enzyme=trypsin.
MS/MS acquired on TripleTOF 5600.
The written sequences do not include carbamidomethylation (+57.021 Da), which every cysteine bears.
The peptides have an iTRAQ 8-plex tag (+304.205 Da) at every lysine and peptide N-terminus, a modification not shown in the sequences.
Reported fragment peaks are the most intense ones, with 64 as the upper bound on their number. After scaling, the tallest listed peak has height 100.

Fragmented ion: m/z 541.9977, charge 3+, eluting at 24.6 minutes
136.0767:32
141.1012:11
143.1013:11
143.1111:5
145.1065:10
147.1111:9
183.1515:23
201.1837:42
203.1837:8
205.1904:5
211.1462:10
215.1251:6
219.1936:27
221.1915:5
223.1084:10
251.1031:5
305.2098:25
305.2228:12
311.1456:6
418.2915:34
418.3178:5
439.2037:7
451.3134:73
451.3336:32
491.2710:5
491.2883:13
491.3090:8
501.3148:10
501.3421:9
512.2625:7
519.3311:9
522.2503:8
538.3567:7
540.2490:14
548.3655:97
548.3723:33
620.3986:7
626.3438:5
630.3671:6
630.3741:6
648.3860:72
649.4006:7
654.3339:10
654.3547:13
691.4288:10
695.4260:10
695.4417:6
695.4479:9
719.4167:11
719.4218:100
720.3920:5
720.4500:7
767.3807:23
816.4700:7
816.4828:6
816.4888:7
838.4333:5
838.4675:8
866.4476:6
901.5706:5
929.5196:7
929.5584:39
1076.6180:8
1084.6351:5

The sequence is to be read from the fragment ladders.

Precursor at m/z 541.9977 and 3+, hence neutral mass 1622.971 Da.

Beginning at water plus a proton (19.018), read the y ions from the C-terminus:
y1 451.3134: +432.2956 = K(+304.21)
y2 548.3723: +97.0589 = P
y3 695.4417: +147.0694 = F
Going from the last y ion to the whole peptide (MH+): 928.54 = residues left unassigned

b ions in order from the N-terminus, measured from a proton (1.007):
b1 418.2915: +417.2842 = L/I with the terminal +304.21
b3 648.3860: +230.0945 = possibly E + T, or M + V
b4 719.4218: +71.0358 = A
b5 816.4828: +97.0610 = P
b6 929.5584: +113.0756 = L/I
b7 1076.6180: +147.0596 = F
The gap from the last b ion to the whole peptide (MH+, less water) is 529.35, which corresponds to possibly K(+304.21) + P

What the steps support is L[230.0945 Da]APLFPK; they leave the rest open. L stands for leucine or isoleucine, which have the same mass.

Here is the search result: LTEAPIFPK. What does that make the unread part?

230.0945 Da is TE, whose residues add up to 230.090.
Peptide mass: 1622.986 Da (calculated).

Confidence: near certain, 99%
Fragment ions:
719.42 b4
451.31 y1
648.39 b3
929.56 b6
418.29 b1
548.37 y2
305.21 cleaved tag
691.43 a4
501.34 b2-18
1076.62 b7
620.40 a3
695.44 y3
630.37 b3-18
816.48 b5